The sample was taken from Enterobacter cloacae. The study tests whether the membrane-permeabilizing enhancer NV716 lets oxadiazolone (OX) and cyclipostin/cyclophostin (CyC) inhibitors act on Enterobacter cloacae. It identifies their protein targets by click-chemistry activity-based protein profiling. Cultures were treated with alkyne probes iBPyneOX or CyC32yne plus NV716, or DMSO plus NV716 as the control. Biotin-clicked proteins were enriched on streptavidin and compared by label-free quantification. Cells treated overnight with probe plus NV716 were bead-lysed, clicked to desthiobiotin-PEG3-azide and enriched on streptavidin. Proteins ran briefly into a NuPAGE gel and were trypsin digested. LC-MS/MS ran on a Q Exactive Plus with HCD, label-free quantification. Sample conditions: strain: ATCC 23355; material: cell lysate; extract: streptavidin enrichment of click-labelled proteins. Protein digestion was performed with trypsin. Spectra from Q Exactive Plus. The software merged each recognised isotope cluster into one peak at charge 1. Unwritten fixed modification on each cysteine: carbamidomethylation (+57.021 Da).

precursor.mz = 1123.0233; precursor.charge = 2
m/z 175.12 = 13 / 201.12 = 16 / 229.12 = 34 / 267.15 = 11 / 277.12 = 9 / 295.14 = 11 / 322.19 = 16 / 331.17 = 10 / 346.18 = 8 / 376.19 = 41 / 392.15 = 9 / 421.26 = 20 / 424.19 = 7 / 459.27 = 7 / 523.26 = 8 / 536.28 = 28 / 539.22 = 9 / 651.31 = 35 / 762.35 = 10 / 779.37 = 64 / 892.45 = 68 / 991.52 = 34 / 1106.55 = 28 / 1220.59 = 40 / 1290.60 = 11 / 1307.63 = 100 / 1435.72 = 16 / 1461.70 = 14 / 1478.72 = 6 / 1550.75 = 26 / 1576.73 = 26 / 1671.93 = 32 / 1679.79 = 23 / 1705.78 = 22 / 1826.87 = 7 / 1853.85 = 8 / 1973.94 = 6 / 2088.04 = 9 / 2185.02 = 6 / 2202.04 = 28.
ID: DLFFEDK[Carbamyl]SNDVIQDDVFR
Certainty: 85%
Formula: C99H145N25O35
Monoisotopic mass: 2244.0335 Da
Share of listed intensity explained: 79%
Bonds covered: 15 of 17
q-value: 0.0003
What each peak is:
175.12: y1
322.19: y2
421.26: y3
536.28: y4
651.31: y5
779.37: y6
892.45: y7
991.52: y8
1106.55: y9
1220.59: y10
1307.63: y11
1478.72: y12
229.12: b2
376.19: b3
523.26: b4
762.35: y6-NH3
1290.60: y11-NH3
1461.70: y12-NH3
1705.78: y14-NH3
1576.73: b13-H2O
201.12: a2
267.15: int FF-CO
277.12: int FE
295.14: int FF
392.15: int FED
424.19: int FFE
539.22: int FFED